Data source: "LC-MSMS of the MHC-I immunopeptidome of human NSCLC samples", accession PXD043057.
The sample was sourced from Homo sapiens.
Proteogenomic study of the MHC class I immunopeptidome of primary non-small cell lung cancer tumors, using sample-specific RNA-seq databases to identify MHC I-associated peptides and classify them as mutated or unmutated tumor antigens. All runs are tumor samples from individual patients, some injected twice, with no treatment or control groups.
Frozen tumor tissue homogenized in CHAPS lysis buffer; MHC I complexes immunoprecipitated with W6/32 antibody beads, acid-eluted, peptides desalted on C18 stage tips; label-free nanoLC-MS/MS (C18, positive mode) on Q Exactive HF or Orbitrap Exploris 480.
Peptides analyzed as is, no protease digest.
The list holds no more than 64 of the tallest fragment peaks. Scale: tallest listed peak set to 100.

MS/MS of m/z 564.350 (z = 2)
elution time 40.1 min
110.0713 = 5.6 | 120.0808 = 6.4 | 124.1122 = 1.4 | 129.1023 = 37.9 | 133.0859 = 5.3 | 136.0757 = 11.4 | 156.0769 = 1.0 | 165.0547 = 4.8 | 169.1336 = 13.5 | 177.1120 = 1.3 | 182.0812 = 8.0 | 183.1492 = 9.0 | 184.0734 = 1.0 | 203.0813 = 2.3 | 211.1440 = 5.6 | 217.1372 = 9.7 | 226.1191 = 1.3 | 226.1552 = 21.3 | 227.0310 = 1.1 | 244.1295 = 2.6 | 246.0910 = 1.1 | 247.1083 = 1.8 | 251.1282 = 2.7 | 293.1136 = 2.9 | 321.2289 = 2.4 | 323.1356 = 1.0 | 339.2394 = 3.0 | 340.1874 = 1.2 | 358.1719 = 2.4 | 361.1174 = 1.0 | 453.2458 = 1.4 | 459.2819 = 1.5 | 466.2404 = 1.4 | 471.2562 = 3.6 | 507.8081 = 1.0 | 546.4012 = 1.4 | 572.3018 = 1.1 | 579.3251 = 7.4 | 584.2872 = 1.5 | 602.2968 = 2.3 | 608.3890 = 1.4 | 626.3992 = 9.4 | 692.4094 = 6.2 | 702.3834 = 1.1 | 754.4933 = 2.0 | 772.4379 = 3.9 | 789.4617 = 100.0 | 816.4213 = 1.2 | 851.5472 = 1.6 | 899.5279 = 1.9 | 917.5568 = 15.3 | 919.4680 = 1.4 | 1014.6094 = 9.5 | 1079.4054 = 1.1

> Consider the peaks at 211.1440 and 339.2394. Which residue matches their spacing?
Subtraction gives 128.0954, which matches the residue mass of lysine (K) (128.0950).

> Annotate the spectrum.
[(136.0757, "immonium Y"), (182.0812, "y1"), (183.1492, "a2"), (211.1440, "b2"), (226.1552, "PK internal"), (321.2289, "b3-H2O"), (339.2394, "b3"), (459.2819, "y7 2+"), (466.2404, "y3"), (507.8081, "y8 2+"), (579.3251, "y4"), (608.3890, "PILQR internal"), (692.4094, "y5"), (772.4379, "y6-NH3"), (789.4617, "y6"), (917.5568, "y7"), (1014.6094, "y8")]

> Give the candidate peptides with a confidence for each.
IPKPILQRY (0.99)

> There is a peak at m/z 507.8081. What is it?
The signal at m/z 507.8081 corresponds to y8 2+, namely the last 8 residues (PKPILQRY), charge 2+.

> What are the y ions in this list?
y1, y3, y4, y5, y6, y7 and y8.

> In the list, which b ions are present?
b2 and b3.

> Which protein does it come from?
Neuron navigator 2 (NAV2, Q8IVL1), residues 2135 to 2143.